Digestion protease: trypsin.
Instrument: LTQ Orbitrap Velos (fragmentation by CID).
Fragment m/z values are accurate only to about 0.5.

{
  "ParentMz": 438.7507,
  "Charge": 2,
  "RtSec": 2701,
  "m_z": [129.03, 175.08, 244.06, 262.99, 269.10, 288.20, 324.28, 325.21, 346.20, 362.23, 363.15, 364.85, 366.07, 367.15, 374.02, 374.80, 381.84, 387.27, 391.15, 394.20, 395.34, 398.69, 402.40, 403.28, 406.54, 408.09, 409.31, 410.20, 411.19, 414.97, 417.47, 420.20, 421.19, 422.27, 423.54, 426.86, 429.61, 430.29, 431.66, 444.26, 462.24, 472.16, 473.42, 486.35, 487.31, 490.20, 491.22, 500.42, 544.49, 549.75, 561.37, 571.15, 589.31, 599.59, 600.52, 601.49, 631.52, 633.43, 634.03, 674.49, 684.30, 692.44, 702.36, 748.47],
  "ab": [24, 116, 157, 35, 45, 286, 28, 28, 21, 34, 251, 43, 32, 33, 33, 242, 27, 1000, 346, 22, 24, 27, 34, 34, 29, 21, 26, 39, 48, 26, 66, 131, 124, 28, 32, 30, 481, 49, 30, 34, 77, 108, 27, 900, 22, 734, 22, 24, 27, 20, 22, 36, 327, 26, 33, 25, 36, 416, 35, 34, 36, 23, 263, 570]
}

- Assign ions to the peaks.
  y1 175.08, y2 288.20, y3 387.27, y4 486.35, y5 633.43, y6 748.47, y6^2 374.80, b2 129.03, b3 244.06, b4 391.15, b5 490.20, b6 589.31, b7 702.36, b5-H2O 472.16, b7-H2O 684.30, a4 363.15, a5 462.24, p-H2O^2 429.61, y4 M+1 487.31, b5 M+1 491.22

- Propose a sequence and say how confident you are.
  GADFVVIR - 0.99

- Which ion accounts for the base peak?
  You are looking at y3 at m/z 387.27, which corresponds to the last 3 residues (VIR), charge 1+.

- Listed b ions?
  b2, b3, b4, b5, b6 and b7.

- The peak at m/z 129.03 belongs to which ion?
  It is b2 at m/z 129.03: the first 2 residues (GA), charge 1+.